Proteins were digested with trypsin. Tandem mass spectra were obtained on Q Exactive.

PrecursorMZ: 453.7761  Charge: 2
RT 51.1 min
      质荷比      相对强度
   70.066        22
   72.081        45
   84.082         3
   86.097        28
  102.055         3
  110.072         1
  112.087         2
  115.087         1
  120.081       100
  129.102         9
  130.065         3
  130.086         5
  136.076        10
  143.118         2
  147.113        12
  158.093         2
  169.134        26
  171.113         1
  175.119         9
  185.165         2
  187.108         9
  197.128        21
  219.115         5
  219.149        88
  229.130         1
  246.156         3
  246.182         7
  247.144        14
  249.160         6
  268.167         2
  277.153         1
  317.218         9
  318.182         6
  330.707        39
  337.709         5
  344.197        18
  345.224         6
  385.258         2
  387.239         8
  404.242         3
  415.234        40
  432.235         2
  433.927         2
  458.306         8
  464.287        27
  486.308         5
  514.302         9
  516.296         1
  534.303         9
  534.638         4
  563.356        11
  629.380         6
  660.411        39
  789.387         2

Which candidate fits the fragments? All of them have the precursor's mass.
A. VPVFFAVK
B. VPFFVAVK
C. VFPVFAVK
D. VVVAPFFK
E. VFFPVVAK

Option C. b and y ions matched to peaks: 6 for A, 7 for B, 10 for C, 2 for D and 6 for E.

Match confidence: 99%
Peak labels: immonium P at 70.066, immonium V at 72.081, immonium K-NH3 at 84.082, immonium F at 120.081, y1-H2O at 129.102, y1-NH3 at 130.086, AV-CO internal at 143.118, y1 at 147.113, PV-CO internal at 169.134, AV internal at 171.113, PV internal at 197.128, FA internal at 219.115, a2 at 219.149, y2 at 246.182, b2 at 247.144, y3 at 317.218, VFA internal at 318.182, y6^2+ at 330.707, b3 at 344.197, y7^2+ at 404.242, PVFA internal at 415.234, y4 at 464.287, PVFAV internal at 514.302, y5 at 563.356, y6 at 660.411